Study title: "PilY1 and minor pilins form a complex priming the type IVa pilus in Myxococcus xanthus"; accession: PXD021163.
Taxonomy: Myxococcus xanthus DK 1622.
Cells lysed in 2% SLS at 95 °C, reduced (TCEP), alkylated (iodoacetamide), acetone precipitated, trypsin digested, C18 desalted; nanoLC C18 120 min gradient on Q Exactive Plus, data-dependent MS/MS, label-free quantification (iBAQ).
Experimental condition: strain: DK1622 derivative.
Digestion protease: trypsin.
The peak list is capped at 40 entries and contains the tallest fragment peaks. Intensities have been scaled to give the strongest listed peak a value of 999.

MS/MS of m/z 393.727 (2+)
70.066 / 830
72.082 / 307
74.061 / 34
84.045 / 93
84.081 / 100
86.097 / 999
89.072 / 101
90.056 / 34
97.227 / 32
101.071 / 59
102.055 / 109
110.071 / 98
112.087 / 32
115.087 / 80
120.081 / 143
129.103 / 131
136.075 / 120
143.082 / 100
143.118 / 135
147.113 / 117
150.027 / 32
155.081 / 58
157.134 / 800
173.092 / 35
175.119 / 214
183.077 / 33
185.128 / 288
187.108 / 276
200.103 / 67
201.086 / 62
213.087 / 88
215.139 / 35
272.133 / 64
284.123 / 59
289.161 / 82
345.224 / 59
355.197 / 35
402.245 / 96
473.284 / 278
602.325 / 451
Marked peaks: 84.045 imm(E-18), 86.097 imm(L/I), 102.055 imm(E), 112.087 imm(R-17), 157.134 a2, 173.092 internal EA-28, 175.119 y1, 183.077 internal EA-18, 185.128 b2, 201.086 internal EA, 272.133 y2-17, 289.161 y2, 402.245 y3, 473.284 y4, 602.325 y5
Best match: ALEAINR, 0.99
Calculated monoisotopic mass: 785.4396 Da; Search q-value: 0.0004; Protein match: Inner membrane protein YqiK (MXAN_3571, Q1D6G2); Species: Myxococcus xanthus; Neutral mass: 785.439 Da; Order not shown by the fragments: A1-L2